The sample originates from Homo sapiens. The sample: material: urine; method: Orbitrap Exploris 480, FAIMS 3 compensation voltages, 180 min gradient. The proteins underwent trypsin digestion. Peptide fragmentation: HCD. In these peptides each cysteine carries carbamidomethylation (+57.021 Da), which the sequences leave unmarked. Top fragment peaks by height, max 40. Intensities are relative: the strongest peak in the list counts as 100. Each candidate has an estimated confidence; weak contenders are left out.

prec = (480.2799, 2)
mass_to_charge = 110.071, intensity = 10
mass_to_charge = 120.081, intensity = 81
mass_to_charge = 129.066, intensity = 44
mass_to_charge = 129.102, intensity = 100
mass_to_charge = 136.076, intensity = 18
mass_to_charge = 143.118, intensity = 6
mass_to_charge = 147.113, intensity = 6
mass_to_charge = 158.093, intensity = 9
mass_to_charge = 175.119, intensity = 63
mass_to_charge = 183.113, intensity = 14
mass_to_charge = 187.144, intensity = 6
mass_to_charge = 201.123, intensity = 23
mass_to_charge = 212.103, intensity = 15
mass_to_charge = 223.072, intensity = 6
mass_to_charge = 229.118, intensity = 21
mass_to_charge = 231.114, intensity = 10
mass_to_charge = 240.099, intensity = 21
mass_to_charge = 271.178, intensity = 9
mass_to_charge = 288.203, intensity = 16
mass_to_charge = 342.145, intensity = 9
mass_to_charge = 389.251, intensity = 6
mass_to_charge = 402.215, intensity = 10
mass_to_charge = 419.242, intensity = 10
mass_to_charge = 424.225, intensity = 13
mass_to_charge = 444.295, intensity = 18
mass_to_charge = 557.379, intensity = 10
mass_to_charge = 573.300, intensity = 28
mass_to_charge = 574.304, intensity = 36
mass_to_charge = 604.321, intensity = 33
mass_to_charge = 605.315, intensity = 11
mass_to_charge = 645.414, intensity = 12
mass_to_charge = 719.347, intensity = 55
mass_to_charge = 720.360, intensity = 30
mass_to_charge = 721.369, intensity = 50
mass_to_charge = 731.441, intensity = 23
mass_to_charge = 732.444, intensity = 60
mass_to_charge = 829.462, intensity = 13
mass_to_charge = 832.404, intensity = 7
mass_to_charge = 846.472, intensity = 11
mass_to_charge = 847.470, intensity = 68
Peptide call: IDSSLGVLR (99%)
Precursor error: +0.5 ppm; Share of listed intensity explained: 21%; Cleavages seen: 6 of 8; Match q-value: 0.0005; Source protein: Dipeptidase 1 (DPEP1, P16444); Location: 146-154; Neutral mass: 958.545 Da; Termini: one end was not made by the enzyme; Order taken from the database: G6-V7
Peak identities: y1 175.119, a2 201.123, y7 731.441, b2 229.118, y4 444.295, y2 288.203, y8 846.472, y5 557.379, y2-NH3 271.178, y1-NH3 158.093